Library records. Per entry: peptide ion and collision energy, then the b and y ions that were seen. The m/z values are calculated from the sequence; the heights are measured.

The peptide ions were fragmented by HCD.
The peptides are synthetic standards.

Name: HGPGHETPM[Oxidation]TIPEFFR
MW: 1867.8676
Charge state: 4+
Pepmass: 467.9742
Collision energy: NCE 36
#m/z,I (%),annotation
175.119,12,y(1)+
195.088,11,b(2)+
243.614,7,b(5)++
292.140,1,b(3)+
308.135,8,b(6)++
322.187,4,y(2)+
348.179,7,y(5)++
349.162,5,b(4)+
358.659,48,b(7)++
407.186,12,b(8)++
469.256,19,y(3)+
480.703,24,b(9)++
486.221,6,b(5)+
598.298,12,y(4)+
615.263,5,b(6)+
695.351,100,y(5)+
716.311,20,b(7)+

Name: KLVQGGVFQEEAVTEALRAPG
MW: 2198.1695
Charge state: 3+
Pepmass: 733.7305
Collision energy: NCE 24
#m/z,I (%),annotation
173.092,72,y(2)+
242.186,2,b(2)+
244.129,27,y(3)+
341.255,5,b(3)+
400.230,31,y(4)+
407.725,10,y(8)++
457.259,4,y(9)++
469.313,5,b(4)+
479.279,4,b(9)++
492.777,2,y(10)++
513.314,33,y(5)+
543.801,11,b(10)++
584.352,36,y(6)+
608.322,25,b(11)++
643.841,48,b(12)++
682.425,11,b(7)+
685.849,3,y(13)++
693.375,21,b(13)++
713.394,35,y(7)+
743.899,15,b(14)++
808.420,7,b(15)++
808.918,7,y(15)++
814.442,70,y(8)+
829.493,8,b(8)+
843.938,11,b(16)++
900.481,2,b(17)++
913.510,21,y(9)+
957.552,8,b(9)+
978.531,54,b(18)++
984.547,11,y(10)+
1014.050,100,b(19)++
1086.594,5,b(10)+
1113.590,3,y(11)+
1215.637,3,b(11)+
1286.674,11,b(12)+
1385.742,4,b(13)+

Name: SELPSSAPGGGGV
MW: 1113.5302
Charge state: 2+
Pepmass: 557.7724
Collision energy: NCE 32
#m/z,I (%),annotation
118.086,10,y(1)+
175.108,12,y(2)+
217.082,39,b(2)+
289.151,7,y(4)+
330.166,7,b(3)+
346.172,5,y(5)+
443.225,100,y(6)+
514.262,14,y(7)+
672.320,9,b(7)+
785.379,12,y(10)+

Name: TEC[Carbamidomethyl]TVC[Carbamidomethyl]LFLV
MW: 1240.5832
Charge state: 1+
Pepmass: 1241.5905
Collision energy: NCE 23
#m/z,I (%),annotation
651.353,29,y(5)+
751.275,28,b(6)+
864.359,41,b(7)+
1011.427,100,b(8)+
1124.511,52,b(9)+